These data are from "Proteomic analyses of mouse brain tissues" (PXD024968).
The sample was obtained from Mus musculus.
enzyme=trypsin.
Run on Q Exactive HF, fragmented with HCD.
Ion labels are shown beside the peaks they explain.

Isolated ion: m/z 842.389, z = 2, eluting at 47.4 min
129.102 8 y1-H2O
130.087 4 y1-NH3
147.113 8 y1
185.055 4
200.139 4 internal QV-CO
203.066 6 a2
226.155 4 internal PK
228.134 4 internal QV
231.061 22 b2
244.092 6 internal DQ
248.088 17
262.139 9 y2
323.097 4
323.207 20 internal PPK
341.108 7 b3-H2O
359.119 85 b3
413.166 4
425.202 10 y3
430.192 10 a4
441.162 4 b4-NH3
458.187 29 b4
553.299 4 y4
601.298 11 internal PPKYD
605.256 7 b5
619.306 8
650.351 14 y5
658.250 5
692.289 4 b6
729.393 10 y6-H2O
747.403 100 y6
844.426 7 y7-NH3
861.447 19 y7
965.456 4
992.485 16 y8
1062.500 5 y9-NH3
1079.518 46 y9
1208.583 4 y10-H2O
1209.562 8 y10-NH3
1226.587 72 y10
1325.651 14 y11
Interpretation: DDQVFSMNPPKYDK
Confidence: 0.99
Calculated mass: 1682.7610 Da; Cleavages seen: 12 of 13; Stretches of unproven order: none